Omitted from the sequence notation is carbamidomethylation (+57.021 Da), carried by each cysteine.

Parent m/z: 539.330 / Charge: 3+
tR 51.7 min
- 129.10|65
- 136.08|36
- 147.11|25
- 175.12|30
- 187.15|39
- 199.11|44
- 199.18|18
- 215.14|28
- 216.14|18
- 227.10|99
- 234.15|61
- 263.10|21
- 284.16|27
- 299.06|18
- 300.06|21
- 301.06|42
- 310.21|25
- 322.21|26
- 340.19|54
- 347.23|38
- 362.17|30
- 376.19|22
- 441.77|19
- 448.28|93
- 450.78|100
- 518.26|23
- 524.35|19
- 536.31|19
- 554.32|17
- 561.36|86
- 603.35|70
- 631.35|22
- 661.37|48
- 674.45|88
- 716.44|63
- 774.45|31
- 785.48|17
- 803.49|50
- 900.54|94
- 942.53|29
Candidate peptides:
#1 LKVN[Deamidated]FLPEIITLSK: 90%
Mods: deamidation on N4
Explained intensity: 76%
Cleavages seen: 9 of 13
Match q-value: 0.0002
Protein's organism: Homo sapiens
Order not fixed by the main ion series: L1-F5
Ion assignments: y1-H2O at 129.10, y1 at 147.11, int. IT-CO at 187.15, int. PE-CO at 199.11, int. IT at 215.14, y2-H2O at 216.14, int. PE at 227.10, y2 at 234.15, int. N[Deamidated]F at 263.10, int. LPE at 340.19, y3 at 347.23, int. VN[Deamidated]F at 362.17, int. N[Deamidated]FL at 376.19, y8-H2O(2+) at 441.77, y4 at 448.28, y8(2+) at 450.78, int. PEIIT at 554.32, y5 at 561.36, b5 at 603.35, y6 at 674.45, b6 at 716.44, y7-H2O at 785.48, y7 at 803.49, y8 at 900.54, b8 at 942.53

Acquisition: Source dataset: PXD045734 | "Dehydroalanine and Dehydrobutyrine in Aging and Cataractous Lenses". This sample is of Homo sapiens origin. Conditions of this sample: material: lens fiber cells; extract: urea-insoluble fraction; lens region: outer nucleus. The proteins were cleaved with trypsin. The fragmentation method was HCD, and the measurements were made on Q Exactive.